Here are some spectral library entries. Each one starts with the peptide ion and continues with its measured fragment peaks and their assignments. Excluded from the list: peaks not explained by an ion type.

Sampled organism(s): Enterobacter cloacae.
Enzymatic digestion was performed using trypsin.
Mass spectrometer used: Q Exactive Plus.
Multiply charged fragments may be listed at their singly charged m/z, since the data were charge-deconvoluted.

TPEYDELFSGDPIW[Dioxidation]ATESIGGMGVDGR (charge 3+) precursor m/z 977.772
748.3412   100 y_8
1254.5179   67 b_11
948.4569   48 y_10
1249.5850   46 y_13
691.3201   35 y_7
1178.5490   32 y_12
232.1409   27 y_2
429.2144   24 y_4-17
848.3683   23 b_7
1464.6549   23 b_13
1077.5000   23 y_11
861.4262   22 y_9
995.4370   21 b_8
1351.5714   20 b_12
503.2589   20 y_5
1467.6552   17 y_14
735.2842   12 b_6
1236.5048   11 b_11-18
347.1681   9 y_3
1082.4679   9 b_9
1231.5719   9 y_13-18
830.3582   9 b_7-18
290.1138   9 internal W[Dioxidation]A
505.1914   9 internal PEYD
606.2392   8 b_5
1682.7260   7 b_14
211.1446   6 internal PI
820.3740   5 a_7
260.0881   5 internal SGD
1446.6418   5 b_13-18
634.2984   5 y_6
1064.4639   5 b_9-18
390.1649   5 internal PEY
747.3186   4 internal PEYDEL
717.2697   4 b_6-18
500.2506   4 internal PIW[Dioxidation]A
967.4456   4 a_8
446.2386   3 y_4
731.3176   3 y_8-17
1449.6422   3 y_14-18
328.1504   3 b_3
407.1554   2 internal FSGD
491.2180   2 b_4
Certainty: fairly high, 90%

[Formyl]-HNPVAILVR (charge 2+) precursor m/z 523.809
767.5153   100 y_7
86.0972   61 imm(L/I)
280.1046   42 b_2
166.0616   39 b_1
110.0719   23 imm(H)
252.1097   21 a_2
262.0940   18 b_2-18
175.1194   15 y_1
571.3939   13 y_5
881.5587   12 y_8
670.4615   5 y_6
143.1183   4 internal VA-28
138.0666   4 a_1
864.5306   4 y_8-17
1046.6127   4 prec
500.3577   4 y_4
171.1131   4 internal VA
387.2730   3 y_3
268.1654   3 internal PVA
257.1609   3 y_2-17
212.1030   3 internal NP
Certainty: fairly high, 90%